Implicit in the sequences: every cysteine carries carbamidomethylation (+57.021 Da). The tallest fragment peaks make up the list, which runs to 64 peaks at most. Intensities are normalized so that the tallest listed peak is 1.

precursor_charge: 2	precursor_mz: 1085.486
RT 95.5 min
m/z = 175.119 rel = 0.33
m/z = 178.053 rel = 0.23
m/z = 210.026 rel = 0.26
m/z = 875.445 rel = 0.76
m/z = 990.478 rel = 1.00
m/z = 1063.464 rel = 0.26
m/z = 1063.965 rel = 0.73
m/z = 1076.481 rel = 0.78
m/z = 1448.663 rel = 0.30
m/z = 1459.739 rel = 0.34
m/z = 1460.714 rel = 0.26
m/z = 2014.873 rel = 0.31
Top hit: AWSSICSATTDDEQRWTR
Confidence in the match: 60%
Competing matches: other, 40%
Observed mass: 2168.957 Da
Assignments:
m/z = 175.119 rel = 0.33 ion = y(1)
m/z = 178.053 rel = 0.23 ion = none
m/z = 210.026 rel = 0.26 ion = none
m/z = 875.445 rel = 0.76 ion = y(6)
m/z = 990.478 rel = 1.00 ion = y(7)
m/z = 1063.464 rel = 0.26 ion = none
m/z = 1063.965 rel = 0.73 ion = none
m/z = 1076.481 rel = 0.78 ion = precursor-H2O^2
m/z = 1448.663 rel = 0.30 ion = y(12)-NH3
m/z = 1459.739 rel = 0.34 ion = none
m/z = 1460.714 rel = 0.26 ion = none
m/z = 2014.873 rel = 0.31 ion = none

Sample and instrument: This one is from Pseudomonas aeruginosa PAO1. The sample: strain: PAO1; material: cell lysate; medium: iron-starvation medium. The peptides come from proteins digested with trypsin. Spectra from Q Exactive.